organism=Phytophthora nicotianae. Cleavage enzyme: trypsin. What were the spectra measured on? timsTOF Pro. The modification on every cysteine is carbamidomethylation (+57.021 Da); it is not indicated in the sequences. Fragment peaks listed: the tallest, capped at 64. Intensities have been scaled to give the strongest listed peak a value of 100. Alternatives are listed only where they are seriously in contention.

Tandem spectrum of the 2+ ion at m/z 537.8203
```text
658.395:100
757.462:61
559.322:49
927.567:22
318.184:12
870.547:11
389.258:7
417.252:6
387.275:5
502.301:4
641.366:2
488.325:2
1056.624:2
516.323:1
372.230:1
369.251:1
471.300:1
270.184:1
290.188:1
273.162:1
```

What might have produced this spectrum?
FGLVVGDIVR (confidence 99%)

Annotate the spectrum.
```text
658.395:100 y6+
757.462:61 y7+
559.322:49 y5+
927.567:22 y9+
318.184:12 b3+
870.547:11 y8+
389.258:7 a4+
417.252:6 b4+
387.275:5 y3+
502.301:4 y4+
641.366:2 y6-NH3+
488.325:2 a5+
1056.624:2 ?
516.323:1 b5+
372.230:1 ?
369.251:1 GLVV internal
471.300:1 ?
270.184:1 GLV internal
290.188:1 a3+
273.162:1 ?
```

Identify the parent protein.
Calcium-transporting ATPase (AM587_10007130, A0A0W8DZR8), residues 175 to 184; the same sequence is also encoded elsewhere (other genes: 3).

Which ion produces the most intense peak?
Ion: y6+. m/z: 658.395. Corresponds to the last 6 residues (VGDIVR), charge 1+.